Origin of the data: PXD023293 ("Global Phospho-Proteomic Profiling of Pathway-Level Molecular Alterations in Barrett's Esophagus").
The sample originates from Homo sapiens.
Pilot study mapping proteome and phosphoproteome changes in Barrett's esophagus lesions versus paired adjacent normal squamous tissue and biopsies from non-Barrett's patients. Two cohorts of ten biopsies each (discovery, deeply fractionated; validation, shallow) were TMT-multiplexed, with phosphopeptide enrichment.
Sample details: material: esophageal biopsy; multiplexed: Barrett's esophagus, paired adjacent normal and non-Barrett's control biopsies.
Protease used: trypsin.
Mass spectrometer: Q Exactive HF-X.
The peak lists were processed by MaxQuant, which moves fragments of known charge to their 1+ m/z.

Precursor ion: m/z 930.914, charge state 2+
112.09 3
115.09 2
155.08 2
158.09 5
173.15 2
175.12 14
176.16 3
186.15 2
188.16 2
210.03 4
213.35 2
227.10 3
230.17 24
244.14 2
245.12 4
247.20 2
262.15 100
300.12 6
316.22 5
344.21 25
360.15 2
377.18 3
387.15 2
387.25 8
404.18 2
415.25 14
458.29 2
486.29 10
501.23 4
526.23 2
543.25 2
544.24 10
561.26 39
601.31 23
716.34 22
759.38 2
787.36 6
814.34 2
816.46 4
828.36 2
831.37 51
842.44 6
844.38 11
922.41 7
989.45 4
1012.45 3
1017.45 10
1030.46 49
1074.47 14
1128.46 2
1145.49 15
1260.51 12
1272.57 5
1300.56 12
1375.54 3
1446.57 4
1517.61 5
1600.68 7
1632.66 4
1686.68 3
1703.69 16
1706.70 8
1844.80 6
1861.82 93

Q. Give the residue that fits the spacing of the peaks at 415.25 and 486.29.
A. A difference of 71.04 is observed; it matches alanine (A), residue mass 71.04.

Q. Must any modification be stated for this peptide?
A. Modified: yes (a TMT 6/10/11-plex tag on the N-terminus).

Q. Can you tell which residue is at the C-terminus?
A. Arginine (R)

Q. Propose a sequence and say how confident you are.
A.
1) [TMT6plex]-NAADDDWGPEPSDSR (confidence 0.99)

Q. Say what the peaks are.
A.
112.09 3 imm(R-NH3)
115.09 2 unassigned
155.08 2 GP internal
158.09 5 y1-NH3
173.15 2 unassigned
175.12 14 y1
176.16 3 unassigned
186.15 2 unassigned
188.16 2 unassigned
210.03 4 unassigned
213.35 2 unassigned
227.10 3 PE internal
230.17 24 cleaved tag
244.14 2 y2-H2O
245.12 4 y2-NH3
247.20 2 unassigned
262.15 100 y2
300.12 6 PSD internal
316.22 5 a1
344.21 25 b1
360.15 2 y3-NH3
377.18 3 y3
387.15 2 PSDS internal
387.25 8 a2
404.18 2 unassigned
415.25 14 b2
458.29 2 a3
486.29 10 b3
501.23 4 unassigned
526.23 2 unassigned
543.25 2 y5-H2O
544.24 10 y5-NH3
561.26 39 y5
601.31 23 b4
716.34 22 b5
759.38 2 unassigned
787.36 6 y7
814.34 2 b6-NH3
816.46 4 unassigned
828.36 2 unassigned
831.37 51 b6
842.44 6 unassigned
844.38 11 y8
922.41 7 unassigned
989.45 4 a7
1012.45 3 y9-H2O
1017.45 10 b7
1030.46 49 y9
1074.47 14 b8
1128.46 2 y10-NH3
1145.49 15 y10
1260.51 12 y11
1272.57 5 a10
1300.56 12 b10
1375.54 3 y12
1446.57 4 y13
1517.61 5 y14
1600.68 7 unassigned
1632.66 4 unassigned
1686.68 3 unassigned
1703.69 16 unassigned
1706.70 8 unassigned
1844.80 6 unassigned
1861.82 93 unassigned

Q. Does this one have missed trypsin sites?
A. None were missed.

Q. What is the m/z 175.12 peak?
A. The annotation at m/z 175.12 is y1, which stands for the last residue (R), charge 1+.

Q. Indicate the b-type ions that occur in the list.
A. b1, b2, b3, b4, b5, b6, b7, b8 and b10.

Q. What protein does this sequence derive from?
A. Protein-glutamine gamma-glutamyltransferase K (TGM1, P22735), residues 55 to 69.